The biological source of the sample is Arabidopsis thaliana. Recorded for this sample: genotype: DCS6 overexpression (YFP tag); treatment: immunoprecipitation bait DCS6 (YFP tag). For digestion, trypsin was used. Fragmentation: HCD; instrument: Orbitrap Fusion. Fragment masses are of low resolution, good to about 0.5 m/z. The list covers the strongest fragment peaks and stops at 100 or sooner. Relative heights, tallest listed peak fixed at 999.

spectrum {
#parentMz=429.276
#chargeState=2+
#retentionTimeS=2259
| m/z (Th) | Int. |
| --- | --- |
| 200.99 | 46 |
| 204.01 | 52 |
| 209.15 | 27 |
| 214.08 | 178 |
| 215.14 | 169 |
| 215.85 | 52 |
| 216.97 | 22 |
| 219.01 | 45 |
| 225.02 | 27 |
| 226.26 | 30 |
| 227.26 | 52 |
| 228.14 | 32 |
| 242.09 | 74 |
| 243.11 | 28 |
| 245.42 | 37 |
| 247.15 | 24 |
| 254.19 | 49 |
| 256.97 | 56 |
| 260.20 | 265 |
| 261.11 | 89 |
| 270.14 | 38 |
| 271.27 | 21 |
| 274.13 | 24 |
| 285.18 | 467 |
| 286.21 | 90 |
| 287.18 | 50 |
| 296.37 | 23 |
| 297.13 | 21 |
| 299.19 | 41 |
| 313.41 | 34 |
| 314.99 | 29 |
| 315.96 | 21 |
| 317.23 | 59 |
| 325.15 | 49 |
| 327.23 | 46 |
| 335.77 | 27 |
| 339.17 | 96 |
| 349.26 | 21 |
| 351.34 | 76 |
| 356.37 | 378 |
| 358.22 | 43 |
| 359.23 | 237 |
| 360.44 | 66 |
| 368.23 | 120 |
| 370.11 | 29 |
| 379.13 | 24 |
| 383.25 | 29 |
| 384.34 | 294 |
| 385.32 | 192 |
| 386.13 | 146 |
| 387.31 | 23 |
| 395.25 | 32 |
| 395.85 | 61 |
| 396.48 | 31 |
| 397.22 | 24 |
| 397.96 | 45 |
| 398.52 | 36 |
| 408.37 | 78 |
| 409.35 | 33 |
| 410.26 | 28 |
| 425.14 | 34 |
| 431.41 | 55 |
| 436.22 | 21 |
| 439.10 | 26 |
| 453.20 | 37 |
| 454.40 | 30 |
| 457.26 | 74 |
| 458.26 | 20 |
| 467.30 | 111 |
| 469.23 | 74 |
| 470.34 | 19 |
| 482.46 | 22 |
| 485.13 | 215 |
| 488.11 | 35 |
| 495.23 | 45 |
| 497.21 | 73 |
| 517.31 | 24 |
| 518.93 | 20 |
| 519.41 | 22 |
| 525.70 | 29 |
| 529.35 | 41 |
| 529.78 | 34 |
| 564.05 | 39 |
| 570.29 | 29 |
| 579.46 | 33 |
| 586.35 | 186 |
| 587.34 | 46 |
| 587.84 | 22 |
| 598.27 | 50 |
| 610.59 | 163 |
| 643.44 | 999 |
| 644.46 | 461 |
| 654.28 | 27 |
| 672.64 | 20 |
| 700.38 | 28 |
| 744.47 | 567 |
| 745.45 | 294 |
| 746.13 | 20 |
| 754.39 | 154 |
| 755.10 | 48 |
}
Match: LTGGVAVIK
P(correct): 0.99
Also possible: -
Molecular formula: C39H72N10O11 | Explained intensity: 38% | Bond coverage: 6 of 8 | Residues whose order the peaks leave open: V5-A6, I8-K9
Peaks accounted for: 260.20 (y2), 359.23 (y3), 529.35 (y5), 586.35 (y6), 643.44 (y7), 744.47 (y8), 215.14 (b2), 598.27 (b7), 254.19 (b3-H2O), 587.34 (y6 iso1), 644.46 (y7 iso1), 745.45 (y8 iso1)